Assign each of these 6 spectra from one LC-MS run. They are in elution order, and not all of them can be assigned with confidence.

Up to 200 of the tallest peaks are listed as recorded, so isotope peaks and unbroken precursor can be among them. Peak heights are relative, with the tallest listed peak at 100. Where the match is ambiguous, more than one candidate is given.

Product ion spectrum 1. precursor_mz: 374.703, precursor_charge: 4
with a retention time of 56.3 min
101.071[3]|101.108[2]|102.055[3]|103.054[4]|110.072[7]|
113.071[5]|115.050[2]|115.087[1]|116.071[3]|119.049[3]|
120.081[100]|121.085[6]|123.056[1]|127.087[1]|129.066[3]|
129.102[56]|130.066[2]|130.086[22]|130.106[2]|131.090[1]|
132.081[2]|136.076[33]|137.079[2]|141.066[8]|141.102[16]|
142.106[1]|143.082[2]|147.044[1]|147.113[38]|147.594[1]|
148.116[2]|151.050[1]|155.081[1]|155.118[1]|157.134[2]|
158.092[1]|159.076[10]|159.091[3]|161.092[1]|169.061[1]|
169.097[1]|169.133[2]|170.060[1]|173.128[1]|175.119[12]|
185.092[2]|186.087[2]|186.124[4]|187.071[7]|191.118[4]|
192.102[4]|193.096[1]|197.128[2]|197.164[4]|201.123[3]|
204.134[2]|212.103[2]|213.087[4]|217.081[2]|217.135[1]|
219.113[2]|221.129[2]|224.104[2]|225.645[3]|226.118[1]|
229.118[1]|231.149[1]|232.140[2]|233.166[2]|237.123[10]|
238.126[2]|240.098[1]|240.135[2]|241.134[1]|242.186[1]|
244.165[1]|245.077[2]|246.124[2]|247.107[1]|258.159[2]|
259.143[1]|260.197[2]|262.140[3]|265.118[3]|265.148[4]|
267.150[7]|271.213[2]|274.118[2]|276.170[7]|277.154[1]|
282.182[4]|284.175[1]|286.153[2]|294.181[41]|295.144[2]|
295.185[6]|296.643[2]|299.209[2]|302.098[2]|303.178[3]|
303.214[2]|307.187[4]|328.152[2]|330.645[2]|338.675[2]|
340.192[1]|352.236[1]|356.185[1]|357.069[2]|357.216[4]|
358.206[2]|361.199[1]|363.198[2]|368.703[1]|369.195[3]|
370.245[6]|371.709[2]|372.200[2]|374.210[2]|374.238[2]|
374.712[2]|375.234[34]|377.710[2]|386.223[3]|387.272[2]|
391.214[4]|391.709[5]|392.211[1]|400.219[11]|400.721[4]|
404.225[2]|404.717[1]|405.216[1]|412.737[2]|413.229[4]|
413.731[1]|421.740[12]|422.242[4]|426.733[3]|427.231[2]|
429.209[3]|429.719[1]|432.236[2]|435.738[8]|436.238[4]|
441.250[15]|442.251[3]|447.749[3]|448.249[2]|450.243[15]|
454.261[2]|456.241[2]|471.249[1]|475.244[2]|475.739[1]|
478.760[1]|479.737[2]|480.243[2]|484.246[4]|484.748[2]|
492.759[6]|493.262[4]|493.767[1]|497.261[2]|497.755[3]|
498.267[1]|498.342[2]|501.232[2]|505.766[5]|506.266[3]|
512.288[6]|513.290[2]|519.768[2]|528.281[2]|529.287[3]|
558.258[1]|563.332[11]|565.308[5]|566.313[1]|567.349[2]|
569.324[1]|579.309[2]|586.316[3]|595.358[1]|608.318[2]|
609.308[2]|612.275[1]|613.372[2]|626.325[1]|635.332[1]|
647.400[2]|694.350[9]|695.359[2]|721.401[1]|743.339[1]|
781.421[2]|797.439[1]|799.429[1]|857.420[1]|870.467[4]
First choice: [Carbamidomethyl]-KIAKDEGANAFFK, 0.50; K[Carbamidomethyl]IAKDEGANAFFK, 0.40
The doubt is over which residue is modified.
Protein: ADP/ATP translocase 1 (Slc25a4, P48962) | Observed mass: 1494.783 Da
Peaks accounted for (first sequence): 101.071 internal GA-CO; 101.108 immonium K; 102.055 immonium E; 120.081 immonium F; 121.085 immonium F M+1; 129.066 internal GA; 129.102 y1-H2O; 130.086 y1-NH3; 130.106 y1-H2O M+1; 131.090 y1-NH3 M+1; 141.102 b2-H2O++; 147.113 y1; 147.594 y2++; 148.116 y1 M+1; 158.092 internal AN-CO; 159.076 internal EG-CO; 169.061 internal EG-H2O; 186.087 internal AN; 186.124 b1; 187.071 internal EG; 191.118 internal AF-CO; 217.081 internal DE-CO; 219.113 internal AF; 221.129 y3++; 245.077 internal DE; 267.150 b7+++; 271.213 a2; 276.170 y2-H2O; 277.154 y2-NH3; 282.182 b2-NH3; 294.181 y2; 295.144 internal FF; 295.185 y2 M+1; 299.209 b2; 302.098 internal DEG; 307.187 b5++; 352.236 b3-H2O; 363.198 b6-NH3++; 370.245 b3; 371.709 b6++; 391.214 b7-H2O++; 391.709 b7-NH3++; 392.211 b7-NH3++ M+1; 400.219 b7++; 400.721 b7++ M+1; 426.733 b8-H2O++; 427.231 b8-H2O++ M+1; 435.738 b8++; 436.238 b8++ M+1; 441.250 y3; 442.251 y3 M+1; 484.246 b9-NH3++; 484.748 b9-NH3++ M+1; 492.759 b9++; 493.262 b9++ M+1; 493.767 b9++ M+2; 498.342 b4; 512.288 y4; 513.290 y4 M+1; 519.768 b10-NH3++; 528.281 b10++; 595.358 b5-H2O; 609.308 y5-NH3; 613.372 b5; 626.325 y5; 781.421 b7-H2O; 799.429 b7; 870.467 b8

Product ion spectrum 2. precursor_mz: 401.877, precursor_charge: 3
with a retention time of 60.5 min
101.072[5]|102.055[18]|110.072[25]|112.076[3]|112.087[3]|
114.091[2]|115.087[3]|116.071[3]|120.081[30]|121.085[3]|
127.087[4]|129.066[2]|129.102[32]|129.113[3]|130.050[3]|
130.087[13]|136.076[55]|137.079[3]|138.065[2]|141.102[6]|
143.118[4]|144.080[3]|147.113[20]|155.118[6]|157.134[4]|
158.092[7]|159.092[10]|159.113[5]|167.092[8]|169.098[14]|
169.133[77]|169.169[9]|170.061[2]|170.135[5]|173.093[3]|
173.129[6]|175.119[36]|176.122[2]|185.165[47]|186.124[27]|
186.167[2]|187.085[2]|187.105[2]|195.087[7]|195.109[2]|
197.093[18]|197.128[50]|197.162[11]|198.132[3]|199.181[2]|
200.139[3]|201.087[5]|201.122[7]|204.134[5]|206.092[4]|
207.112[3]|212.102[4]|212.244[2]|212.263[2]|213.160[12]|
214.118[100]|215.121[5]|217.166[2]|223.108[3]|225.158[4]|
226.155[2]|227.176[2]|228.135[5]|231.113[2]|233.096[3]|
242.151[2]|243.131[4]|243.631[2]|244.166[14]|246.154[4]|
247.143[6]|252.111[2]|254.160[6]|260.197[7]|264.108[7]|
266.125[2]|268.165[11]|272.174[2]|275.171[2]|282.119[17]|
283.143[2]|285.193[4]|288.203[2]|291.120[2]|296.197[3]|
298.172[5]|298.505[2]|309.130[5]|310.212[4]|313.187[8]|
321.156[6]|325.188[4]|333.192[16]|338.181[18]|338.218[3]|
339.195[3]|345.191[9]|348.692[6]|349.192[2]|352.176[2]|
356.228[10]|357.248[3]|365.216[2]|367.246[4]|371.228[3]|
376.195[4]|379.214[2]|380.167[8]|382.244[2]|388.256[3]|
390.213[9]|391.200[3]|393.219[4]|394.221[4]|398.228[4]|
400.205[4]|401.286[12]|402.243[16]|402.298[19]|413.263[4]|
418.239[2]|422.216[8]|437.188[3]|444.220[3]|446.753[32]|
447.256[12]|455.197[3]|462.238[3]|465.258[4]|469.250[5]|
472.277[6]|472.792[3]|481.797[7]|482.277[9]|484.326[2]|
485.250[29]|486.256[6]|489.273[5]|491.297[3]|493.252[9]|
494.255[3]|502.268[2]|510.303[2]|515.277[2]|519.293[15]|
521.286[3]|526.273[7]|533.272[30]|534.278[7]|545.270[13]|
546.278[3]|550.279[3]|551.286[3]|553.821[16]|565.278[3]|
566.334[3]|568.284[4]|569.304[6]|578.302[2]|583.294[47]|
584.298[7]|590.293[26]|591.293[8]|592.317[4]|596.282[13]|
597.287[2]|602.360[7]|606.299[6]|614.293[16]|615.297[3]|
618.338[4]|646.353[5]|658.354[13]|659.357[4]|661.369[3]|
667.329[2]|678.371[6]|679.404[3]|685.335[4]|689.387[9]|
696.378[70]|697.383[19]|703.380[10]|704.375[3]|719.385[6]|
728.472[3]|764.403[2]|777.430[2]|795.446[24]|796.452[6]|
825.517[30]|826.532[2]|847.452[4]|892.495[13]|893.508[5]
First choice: KK[Formyl]AYAEFYR, 0.80; K[Formyl]KAYAEFYR, 0.05
The doubt is over which residue is modified.
Protein: Cytochrome c oxidase subunit 6C (Cox6c, Q9CPQ1) | Observed mass: 1202.609 Da
Peaks accounted for (first sequence): 102.055 immonium E; 112.087 immonium R-NH3; 120.081 immonium F; 121.085 immonium F M+1; 129.113 immonium R; 136.076 immonium Y; 137.079 immonium Y M+1; 158.092 y1-NH3; 175.119 y1; 176.122 y1 M+1; 243.131 y3++; 243.631 y3++ M+1; 268.165 b2-NH3; 285.193 b2; 321.156 y2-NH3; 338.181 y2; 338.218 b3-H2O; 356.228 b3; 485.250 y3; 486.256 y3 M+1; 491.297 a4; 502.268 b4-NH3; 519.293 b4; 596.282 y4-H2O; 597.287 y4-H2O M+1; 614.293 y4; 615.297 y4 M+1; 667.329 y5-H2O; 685.335 y5; 719.385 b6

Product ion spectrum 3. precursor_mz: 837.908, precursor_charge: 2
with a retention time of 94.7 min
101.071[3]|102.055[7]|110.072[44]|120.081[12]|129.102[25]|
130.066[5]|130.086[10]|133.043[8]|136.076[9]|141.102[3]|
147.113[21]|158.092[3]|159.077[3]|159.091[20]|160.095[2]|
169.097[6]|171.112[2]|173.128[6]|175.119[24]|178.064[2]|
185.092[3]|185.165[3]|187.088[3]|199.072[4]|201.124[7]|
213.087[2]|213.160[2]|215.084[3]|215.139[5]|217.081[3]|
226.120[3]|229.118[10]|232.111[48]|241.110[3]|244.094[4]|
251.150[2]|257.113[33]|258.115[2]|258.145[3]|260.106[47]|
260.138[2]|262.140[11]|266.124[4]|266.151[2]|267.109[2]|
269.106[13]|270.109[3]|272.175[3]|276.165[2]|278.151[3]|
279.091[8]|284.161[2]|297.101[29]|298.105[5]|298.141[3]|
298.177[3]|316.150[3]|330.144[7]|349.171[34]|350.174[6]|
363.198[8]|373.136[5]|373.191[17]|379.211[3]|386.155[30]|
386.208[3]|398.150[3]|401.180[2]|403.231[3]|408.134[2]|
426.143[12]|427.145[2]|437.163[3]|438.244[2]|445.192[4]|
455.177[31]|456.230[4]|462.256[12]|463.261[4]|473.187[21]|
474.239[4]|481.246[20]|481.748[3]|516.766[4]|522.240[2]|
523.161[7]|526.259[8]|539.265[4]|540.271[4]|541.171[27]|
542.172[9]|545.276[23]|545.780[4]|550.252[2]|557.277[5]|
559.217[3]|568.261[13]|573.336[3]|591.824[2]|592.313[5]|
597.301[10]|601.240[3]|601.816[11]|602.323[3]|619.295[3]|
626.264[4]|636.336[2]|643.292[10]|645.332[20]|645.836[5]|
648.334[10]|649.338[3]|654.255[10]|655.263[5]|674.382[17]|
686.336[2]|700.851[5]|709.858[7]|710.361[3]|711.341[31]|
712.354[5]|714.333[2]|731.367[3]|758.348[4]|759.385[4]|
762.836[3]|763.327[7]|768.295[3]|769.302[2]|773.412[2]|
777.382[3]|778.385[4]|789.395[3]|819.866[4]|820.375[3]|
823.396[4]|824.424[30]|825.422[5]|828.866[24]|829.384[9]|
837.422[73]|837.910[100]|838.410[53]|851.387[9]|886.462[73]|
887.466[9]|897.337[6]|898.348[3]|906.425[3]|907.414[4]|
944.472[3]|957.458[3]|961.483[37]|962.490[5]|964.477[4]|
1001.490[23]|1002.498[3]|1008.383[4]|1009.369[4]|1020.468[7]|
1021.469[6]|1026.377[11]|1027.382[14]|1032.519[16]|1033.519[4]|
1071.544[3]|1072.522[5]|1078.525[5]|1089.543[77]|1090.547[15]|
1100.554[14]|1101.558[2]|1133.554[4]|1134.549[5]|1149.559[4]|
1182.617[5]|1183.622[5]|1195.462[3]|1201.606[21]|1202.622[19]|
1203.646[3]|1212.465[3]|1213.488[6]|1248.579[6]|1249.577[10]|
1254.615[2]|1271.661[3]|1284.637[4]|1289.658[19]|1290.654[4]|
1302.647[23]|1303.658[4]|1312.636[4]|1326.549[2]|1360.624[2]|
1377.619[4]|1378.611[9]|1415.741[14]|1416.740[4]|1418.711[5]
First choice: [Formyl]-EVESIGAHLNAYSTR, 0.90
Modifications: formylation on the N-terminus | Calculated monoisotopic mass: 1673.8009 Da | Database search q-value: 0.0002 | Protein: Cytochrome b-c1 complex subunit 1, mitochondrial (Uqcrc1, Q9CZ13) | Observed mass: 1673.801 Da
Peaks accounted for: 102.055 immonium E; 110.072 immonium H; 136.076 immonium Y; 158.092 y1-NH3; 171.112 internal IG; 173.128 internal SI-CO; 175.119 y1; 199.072 internal ES-H2O; 201.124 internal SI; 217.081 internal ES; 229.118 a2; 251.150 internal HL; 257.113 b2; 258.115 b2 M+1; 258.145 internal SIG; 266.124 internal GAH; 276.165 y2; 298.141 internal VES-H2O; 316.150 internal VES; 363.198 y3; 379.211 internal IGAH; 386.155 b3; 445.192 a4; 455.177 b4-H2O; 473.187 b4; 481.246 y8++; 481.748 y8++ M+1; 516.766 y9++; 526.259 y4; 545.276 y10++; 545.780 y10++ M+1; 568.261 b5-H2O; 597.301 y5; 601.816 y11++; 602.323 y11++ M+1; 643.292 b6; 645.332 y12++; 645.836 y12++ M+1; 686.336 a7; 700.851 y13-H2O++; 709.858 y13++; 710.361 y13++ M+1; 711.341 y6; 714.333 b7; 759.385 y14++; 823.396 a8; 824.424 y7; 825.422 y7 M+1; 837.910 precursor++; 838.410 precursor++ M+1; 851.387 b8; 961.483 y8; 962.490 y8 M+1; 964.477 b9; 1032.519 y9; 1033.519 y9 M+1; 1072.522 y10-NH3; 1078.525 b10; 1089.543 y10; 1090.547 y10 M+1; 1149.559 b11; 1289.658 y12; 1290.654 y12 M+1; 1418.711 y13

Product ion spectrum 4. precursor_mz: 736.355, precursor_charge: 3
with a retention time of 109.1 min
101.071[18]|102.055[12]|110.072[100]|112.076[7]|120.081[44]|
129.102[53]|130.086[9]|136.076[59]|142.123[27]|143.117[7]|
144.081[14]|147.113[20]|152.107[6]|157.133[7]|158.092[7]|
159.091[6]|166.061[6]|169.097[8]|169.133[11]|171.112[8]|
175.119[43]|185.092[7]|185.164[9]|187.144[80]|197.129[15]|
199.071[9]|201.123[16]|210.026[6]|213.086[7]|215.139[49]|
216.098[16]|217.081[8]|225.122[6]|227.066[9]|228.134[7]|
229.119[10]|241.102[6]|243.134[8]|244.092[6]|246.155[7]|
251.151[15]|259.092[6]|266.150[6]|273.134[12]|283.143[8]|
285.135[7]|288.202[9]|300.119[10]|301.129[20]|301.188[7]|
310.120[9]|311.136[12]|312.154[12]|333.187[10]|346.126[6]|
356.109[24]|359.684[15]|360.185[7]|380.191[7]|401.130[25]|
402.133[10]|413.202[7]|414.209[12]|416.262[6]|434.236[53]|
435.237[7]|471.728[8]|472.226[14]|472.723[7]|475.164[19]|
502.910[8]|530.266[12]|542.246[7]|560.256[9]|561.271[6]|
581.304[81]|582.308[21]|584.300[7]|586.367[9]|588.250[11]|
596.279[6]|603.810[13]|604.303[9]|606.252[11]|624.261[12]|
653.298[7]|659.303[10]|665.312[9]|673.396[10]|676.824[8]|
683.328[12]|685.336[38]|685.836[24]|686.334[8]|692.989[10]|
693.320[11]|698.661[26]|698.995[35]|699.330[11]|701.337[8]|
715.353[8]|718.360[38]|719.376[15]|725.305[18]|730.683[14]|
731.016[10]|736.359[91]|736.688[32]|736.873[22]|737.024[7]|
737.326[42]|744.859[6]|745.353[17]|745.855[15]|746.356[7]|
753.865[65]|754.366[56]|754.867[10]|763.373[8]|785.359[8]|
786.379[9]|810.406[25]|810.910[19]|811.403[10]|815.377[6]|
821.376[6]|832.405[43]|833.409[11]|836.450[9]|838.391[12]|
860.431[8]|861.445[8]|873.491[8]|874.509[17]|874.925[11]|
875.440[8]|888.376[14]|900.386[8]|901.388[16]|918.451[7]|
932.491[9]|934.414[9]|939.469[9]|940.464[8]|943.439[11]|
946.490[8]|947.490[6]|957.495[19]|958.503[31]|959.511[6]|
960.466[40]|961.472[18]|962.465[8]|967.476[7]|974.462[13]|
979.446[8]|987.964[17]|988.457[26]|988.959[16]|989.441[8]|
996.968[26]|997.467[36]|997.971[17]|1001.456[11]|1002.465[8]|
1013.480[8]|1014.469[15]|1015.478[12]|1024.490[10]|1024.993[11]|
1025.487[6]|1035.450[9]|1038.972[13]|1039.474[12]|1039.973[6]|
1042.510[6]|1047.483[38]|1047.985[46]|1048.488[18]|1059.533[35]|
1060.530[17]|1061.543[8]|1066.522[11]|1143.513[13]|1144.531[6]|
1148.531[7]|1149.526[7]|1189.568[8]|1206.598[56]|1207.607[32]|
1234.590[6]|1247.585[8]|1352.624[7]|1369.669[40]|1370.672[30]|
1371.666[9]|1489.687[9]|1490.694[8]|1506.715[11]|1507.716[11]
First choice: ITS[Formyl]EELHYFVQNHFTSAR, 0.90
Modifications: formylation on S3 | Calculated monoisotopic mass: 2206.0443 Da | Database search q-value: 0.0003 | Protein: Cytochrome b-c1 complex subunit 2, mitochondrial (Uqcrc2, Q9DB77) | Observed mass: 2206.043 Da
Peaks accounted for: 101.071 immonium Q; 102.055 immonium E; 110.072 immonium H; 120.081 immonium F; 136.076 immonium Y; 158.092 y1-NH3; 175.119 y1; 187.144 a2; 197.129 b2-H2O; 199.071 internal TS[Formyl]-H2O; 215.139 b2; 217.081 internal TS[Formyl]; 225.122 internal EL-H2O; 228.134 internal VQ; 243.134 internal EL; 246.155 y2; 251.151 internal LH; 259.092 internal EE; 273.134 internal HY-CO; 285.135 internal HF; 301.129 internal HY; 312.154 b3-H2O; 333.187 y3; 346.126 internal TS[Formyl]E; 359.684 y6++; 360.185 y6++ M+1; 380.191 internal ELH; 434.236 y4; 435.237 y4 M+1; 471.728 y8-H2O++; 472.226 y8-NH3++; 472.723 y8-NH3++ M+1; 475.164 internal TS[Formyl]EE; 530.266 y9++; 560.256 a5; 581.304 y5; 582.308 y5 M+1; 588.250 b5; 603.810 y10++; 676.824 y11-NH3++; 683.328 b6-H2O; 685.336 y11++; 685.836 y11++ M+1; 686.334 y11++ M+2; 698.661 y17+++; 698.995 y17+++ M+1; 699.330 y17+++ M+2; 701.337 b6; 718.360 y6; 730.683 precursor-NH3+++; 731.016 precursor-NH3+++ M+1; 736.359 precursor+++; 736.688 precursor+++ M+1; 737.024 precursor+++ M+2; 744.859 y12-H2O++; 745.353 b12++; 745.855 b12++ M+1; 746.356 b12++ M+2; 753.865 y12++; 754.366 y12++ M+1; 754.867 y12++ M+2; 810.406 y13++; 810.910 y13++ M+1; 815.377 y7-NH3; 832.405 y7; 833.409 y7 M+1; 838.391 b7; 874.925 y14++; 943.439 y8-NH3; 960.466 y8; 961.472 y8 M+1; 987.964 y16-H2O++; 988.457 y16-NH3++; 988.959 y16-NH3++ M+1; 996.968 y16++; 997.467 y16++ M+1; 997.971 y16++ M+2; 1001.456 b8; 1002.465 b8 M+1; 1038.972 y17-NH3++; 1039.474 y17-NH3++ M+1; 1039.973 y17-NH3++ M+2; 1042.510 y9-NH3; 1047.483 y17++; 1047.985 y17++ M+1; 1048.488 y17++ M+2; 1059.533 y9; 1060.530 y9 M+1; 1148.531 b9; 1149.526 b9 M+1; 1189.568 y10-NH3; 1206.598 y10; 1207.607 y10 M+1; 1247.585 b10; 1352.624 y11-NH3; 1369.669 y11; 1370.672 y11 M+1; 1371.666 y11 M+2; 1489.687 b12; 1490.694 b12 M+1; 1506.715 y12; 1507.716 y12 M+1

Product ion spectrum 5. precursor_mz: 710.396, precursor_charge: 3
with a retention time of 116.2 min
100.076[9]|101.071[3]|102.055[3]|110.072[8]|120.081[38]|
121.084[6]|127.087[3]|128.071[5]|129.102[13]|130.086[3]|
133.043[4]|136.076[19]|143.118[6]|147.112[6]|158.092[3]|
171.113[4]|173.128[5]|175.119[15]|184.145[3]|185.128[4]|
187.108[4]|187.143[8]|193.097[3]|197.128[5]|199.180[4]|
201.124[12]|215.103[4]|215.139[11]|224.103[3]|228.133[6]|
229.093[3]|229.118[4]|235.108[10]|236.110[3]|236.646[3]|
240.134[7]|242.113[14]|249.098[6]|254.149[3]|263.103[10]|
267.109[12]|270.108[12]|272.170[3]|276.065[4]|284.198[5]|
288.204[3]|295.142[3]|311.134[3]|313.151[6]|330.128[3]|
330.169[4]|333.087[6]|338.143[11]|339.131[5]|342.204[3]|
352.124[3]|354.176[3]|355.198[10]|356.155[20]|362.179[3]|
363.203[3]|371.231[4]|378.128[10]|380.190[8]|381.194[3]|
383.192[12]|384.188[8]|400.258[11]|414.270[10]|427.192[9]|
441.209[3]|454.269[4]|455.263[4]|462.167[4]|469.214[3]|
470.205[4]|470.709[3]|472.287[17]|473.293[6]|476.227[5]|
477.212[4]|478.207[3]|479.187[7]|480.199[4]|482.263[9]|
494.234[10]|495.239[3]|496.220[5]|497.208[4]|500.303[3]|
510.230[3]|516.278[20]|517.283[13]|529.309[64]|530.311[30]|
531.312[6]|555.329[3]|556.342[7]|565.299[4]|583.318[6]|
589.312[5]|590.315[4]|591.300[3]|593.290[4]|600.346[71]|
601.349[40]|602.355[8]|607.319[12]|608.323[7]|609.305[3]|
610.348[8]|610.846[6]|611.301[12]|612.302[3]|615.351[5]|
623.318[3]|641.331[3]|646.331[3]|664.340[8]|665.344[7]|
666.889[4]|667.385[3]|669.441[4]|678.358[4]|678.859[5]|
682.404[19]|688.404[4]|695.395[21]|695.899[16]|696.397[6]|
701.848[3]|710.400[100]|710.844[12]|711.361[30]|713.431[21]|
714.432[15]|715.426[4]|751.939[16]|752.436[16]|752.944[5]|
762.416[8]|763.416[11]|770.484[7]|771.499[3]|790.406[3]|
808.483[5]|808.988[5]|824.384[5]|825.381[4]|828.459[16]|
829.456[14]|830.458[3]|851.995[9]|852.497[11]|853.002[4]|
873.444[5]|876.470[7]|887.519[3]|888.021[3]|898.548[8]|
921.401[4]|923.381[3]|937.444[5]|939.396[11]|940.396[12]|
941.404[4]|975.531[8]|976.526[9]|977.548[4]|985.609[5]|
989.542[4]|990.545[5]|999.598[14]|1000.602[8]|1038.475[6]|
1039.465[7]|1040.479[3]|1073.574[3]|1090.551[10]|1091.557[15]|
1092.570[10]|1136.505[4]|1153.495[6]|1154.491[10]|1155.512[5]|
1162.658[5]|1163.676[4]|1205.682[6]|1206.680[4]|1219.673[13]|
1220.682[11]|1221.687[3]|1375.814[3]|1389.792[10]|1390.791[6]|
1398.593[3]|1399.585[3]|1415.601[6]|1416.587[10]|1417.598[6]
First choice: [Formyl]-VNNASLIGLGYTQTLRPGVK, 0.85
Modifications: formylation on the N-terminus | Calculated monoisotopic mass: 2128.1641 Da | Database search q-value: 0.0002 | Protein: Non-selective voltage-gated ion channel VDAC3 (Vdac3, Q60931) | Observed mass: 2128.166 Da
Peaks accounted for: 100.076 a1; 101.071 immonium Q; 128.071 b1; 129.102 y1-H2O; 130.086 y1-NH3; 136.076 immonium Y; 147.112 y1; 224.103 b2-H2O; 228.133 internal GLG; 242.113 b2; 254.149 internal PGV; 284.198 internal LIG; 338.143 b3-H2O; 339.131 b3-NH3; 356.155 b3; 371.231 internal SLIG; 400.258 y4; 427.192 b4; 496.220 b5-H2O; 497.208 b5-NH3; 500.303 y9++; 609.305 b6-H2O; 610.348 y11++; 610.846 y11++ M+1; 666.889 y12++; 667.385 y12++ M+1; 669.441 y6; 695.395 y13++; 695.899 y13++ M+1; 696.397 y13++ M+2; 710.400 precursor+++; 751.939 y14++; 752.436 y14++ M+1; 752.944 y14++ M+2; 770.484 y7; 808.483 y15++; 808.988 y15++ M+1; 851.995 y16++; 852.497 y16++ M+1; 853.002 y16++ M+2; 887.519 y17++; 888.021 y17++ M+1; 898.548 y8; 999.598 y9; 1000.602 y9 M+1; 1162.658 y10; 1219.673 y11; 1220.682 y11 M+1; 1221.687 y11 M+2; 1389.792 y13; 1390.791 y13 M+1

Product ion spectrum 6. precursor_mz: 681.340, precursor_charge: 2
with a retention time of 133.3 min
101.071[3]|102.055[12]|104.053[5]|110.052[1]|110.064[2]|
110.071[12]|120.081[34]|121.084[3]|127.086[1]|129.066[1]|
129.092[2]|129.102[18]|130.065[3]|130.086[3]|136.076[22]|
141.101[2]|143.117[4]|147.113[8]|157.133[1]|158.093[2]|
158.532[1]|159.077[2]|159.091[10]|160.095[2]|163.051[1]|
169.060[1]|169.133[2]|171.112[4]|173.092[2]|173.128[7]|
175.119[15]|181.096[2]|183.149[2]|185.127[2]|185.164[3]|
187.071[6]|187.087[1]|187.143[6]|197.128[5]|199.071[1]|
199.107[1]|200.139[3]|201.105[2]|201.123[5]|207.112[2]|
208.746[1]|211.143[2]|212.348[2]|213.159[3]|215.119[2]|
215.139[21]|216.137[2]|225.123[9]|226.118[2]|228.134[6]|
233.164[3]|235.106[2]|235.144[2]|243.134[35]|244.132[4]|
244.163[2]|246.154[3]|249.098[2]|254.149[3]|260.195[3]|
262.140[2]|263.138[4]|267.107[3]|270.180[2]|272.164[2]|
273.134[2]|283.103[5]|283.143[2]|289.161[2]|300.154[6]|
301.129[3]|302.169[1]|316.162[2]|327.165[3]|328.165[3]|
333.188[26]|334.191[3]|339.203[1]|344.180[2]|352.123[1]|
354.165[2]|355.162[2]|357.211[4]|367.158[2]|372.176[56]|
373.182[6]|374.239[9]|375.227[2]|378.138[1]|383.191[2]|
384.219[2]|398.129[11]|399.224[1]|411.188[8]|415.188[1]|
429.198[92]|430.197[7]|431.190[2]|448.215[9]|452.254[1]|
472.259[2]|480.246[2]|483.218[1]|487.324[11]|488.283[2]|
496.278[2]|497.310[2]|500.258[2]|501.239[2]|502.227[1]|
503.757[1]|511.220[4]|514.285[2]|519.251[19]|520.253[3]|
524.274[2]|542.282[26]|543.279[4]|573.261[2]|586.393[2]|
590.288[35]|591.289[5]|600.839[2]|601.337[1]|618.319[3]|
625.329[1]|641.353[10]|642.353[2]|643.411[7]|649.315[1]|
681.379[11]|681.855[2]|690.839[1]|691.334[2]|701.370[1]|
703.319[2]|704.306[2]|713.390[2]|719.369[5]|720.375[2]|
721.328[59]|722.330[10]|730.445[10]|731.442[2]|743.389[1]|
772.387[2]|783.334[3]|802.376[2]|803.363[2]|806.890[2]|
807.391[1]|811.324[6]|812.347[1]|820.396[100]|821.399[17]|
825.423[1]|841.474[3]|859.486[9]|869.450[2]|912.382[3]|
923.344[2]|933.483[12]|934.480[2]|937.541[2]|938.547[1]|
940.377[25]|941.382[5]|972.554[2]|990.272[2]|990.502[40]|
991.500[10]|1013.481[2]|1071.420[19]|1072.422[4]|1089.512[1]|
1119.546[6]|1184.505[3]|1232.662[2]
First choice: [Formyl]-TIEGIVMAADSAR, 0.90
Modifications: formylation on the N-terminus | Calculated monoisotopic mass: 1360.6657 Da | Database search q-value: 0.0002 | Protein: Sarcalumenin (Srl, Q7TQ48) | Observed mass: 1360.665 Da
Peaks accounted for: 102.055 a1; 104.053 immonium M; 143.117 internal GI-CO; 158.093 y1-NH3; 159.077 internal SA; 169.060 internal EG-H2O; 171.112 internal GI; 175.119 y1; 185.164 internal IV-CO; 187.071 internal EG; 213.159 internal IV; 215.139 a2; 225.123 b2-H2O; 243.134 b2; 246.154 y2; 270.180 internal GIV; 300.154 internal IEG; 316.162 y3-NH3; 333.188 y3; 334.191 y3 M+1; 344.180 a3; 354.165 b3-H2O; 372.176 b3; 373.182 b3 M+1; 399.224 internal EGIV; 411.188 b4-H2O; 429.198 b4; 430.197 b4 M+1; 431.190 y4-NH3; 448.215 y4; 501.239 y5-H2O; 502.227 y5-NH3; 514.285 a5; 519.251 y5; 520.253 y5 M+1; 524.274 b5-H2O; 542.282 b5; 573.261 y6-NH3; 590.288 y6; 591.289 y6 M+1; 641.353 b6; 642.353 b6 M+1; 703.319 y7-H2O; 704.306 y7-NH3; 721.328 y7; 722.330 y7 M+1; 772.387 b7; 803.363 y8-NH3; 820.396 y8; 821.399 y8 M+1; 825.423 b8-H2O; 933.483 y9; 934.480 y9 M+1; 990.502 y10; 991.500 y10 M+1; 1119.546 y11

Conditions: Sample origin: Mus musculus. enzyme=trypsin.